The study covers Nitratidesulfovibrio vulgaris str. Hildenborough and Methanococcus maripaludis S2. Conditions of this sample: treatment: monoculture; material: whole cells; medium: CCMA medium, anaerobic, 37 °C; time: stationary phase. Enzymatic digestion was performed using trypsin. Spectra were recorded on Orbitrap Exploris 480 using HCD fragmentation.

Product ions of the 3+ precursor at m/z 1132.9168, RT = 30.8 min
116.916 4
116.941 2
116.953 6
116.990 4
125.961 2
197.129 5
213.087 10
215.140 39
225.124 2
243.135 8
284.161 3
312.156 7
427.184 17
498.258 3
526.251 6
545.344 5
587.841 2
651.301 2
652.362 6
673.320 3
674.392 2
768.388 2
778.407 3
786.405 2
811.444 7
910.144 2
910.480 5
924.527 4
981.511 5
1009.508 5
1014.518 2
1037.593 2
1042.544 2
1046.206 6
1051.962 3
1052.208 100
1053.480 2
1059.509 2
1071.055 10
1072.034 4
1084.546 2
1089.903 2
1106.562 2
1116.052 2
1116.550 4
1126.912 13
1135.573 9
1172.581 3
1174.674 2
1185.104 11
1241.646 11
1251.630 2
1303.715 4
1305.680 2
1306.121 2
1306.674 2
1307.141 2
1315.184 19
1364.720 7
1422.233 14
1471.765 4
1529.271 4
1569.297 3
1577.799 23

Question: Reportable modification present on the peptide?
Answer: The answer is no.

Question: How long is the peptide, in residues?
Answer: 29 amino acid residues.

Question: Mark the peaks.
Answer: 213.087 PD internal; 215.140 a2; 225.124 b2-H2O; 243.135 b2; 312.156 PDV internal; 427.184 PDVD internal; 526.251 PDVDV internal; 545.344 y4; 587.841 y9++; 651.301 b6-H2O; 652.362 y10++; 673.320 PDVDVF internal; 674.392 y5; 768.388 b7; 778.407 y12++; 811.444 y6; 924.527 y7; 1042.544 y17++; 1052.208 y27+++; 1071.055 y18++; 1089.903 y28+++; 1126.912 prec-H2O+++; 1135.573 y19++; 1174.674 y9; 1185.104 y20++; 1241.646 y21++; 1303.715 y10; 1306.674 y22-NH3++; 1315.184 y22++; 1364.720 y23++; 1422.233 y24++; 1471.765 y25++; 1529.271 y26++; 1569.297 y27-NH3++; 1577.799 y27++

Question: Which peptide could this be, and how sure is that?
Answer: EIPDVDVFLVEGGVRSEHDEHLIHEIREK - 99%